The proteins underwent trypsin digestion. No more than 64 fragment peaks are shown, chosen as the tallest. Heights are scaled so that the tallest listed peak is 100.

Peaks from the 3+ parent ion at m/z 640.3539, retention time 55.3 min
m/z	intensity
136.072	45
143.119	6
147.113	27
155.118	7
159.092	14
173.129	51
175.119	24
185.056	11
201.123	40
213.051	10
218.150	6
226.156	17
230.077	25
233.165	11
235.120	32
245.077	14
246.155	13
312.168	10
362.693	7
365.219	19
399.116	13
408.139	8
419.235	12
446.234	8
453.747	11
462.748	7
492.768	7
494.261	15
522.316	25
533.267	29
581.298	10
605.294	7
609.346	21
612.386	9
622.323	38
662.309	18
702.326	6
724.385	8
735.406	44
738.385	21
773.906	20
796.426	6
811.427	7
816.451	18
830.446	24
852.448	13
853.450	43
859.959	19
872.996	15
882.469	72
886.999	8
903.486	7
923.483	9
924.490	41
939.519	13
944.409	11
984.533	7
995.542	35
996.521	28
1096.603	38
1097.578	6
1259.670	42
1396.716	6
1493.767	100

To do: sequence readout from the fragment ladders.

The precursor sits at m/z 640.3539 with charge 3+, so the neutral mass is 1918.040 Da.

y series, C-terminal end first, starting from the mass of water plus a proton (19.018):
y1 147.113: +128.095 = K
y2 218.150: +71.037 = A
y3 365.219: +147.069 = F
y4 494.261: +129.042 = E
y5 622.323: +128.062 = Q
y6 735.406: +113.083 = L/I
y7 882.469: +147.063 = F
y8 995.542: +113.073 = L/I
y9 1096.603: +101.061 = T
y10 1259.670: +163.067 = Y
y11 1396.716: +137.046 = H
y12 1493.767: +97.051 = P
End of the y ladder to MH+: 425.28 = a stretch that the mass alone does not identify

Beginning at a proton (1.007), read the b ions from the N-terminus:
b2 201.123: +200.116 = a gap that may be L/I + S, or T + V (this step gives no order)
b ion 924.490: +723.367 = a stretch that the mass alone does not identify

b 201.123 plus y 1493.767 differs from the neutral mass plus two protons by 225.16 = a gap that may be K + P (this step gives no order)

From these steps alone: [gap 200.116][gap 225.16]PHYTLFLQEFAK. Read L as L or I.

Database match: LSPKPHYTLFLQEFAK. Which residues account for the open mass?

LS weighs 200.116, for the gap of 200.116.
PK weighs 225.148, for the gap of 225.16.
Calculated mass 1918.035 Da; observed 1918.040 Da.

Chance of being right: 99%
Fragment assignments: 147.113 (y1); 173.129 (a2); 201.123 (b2); 218.150 (y2); 226.156 (internal-PK); 235.120 (internal-PH); 365.219 (y3); 453.747 (b8-H2O++); 462.748 (b8++); 494.261 (y4); 605.294 (y5-NH3); 622.323 (y5); 735.406 (y6); 738.385 (y12-H2O++); 811.427 (y13++); 859.959 (y14++); 882.469 (y7); 903.486 (y15++); 924.490 (b8); 995.542 (y8); 1096.603 (y9); 1259.670 (y10); 1396.716 (y11); 1493.767 (y12)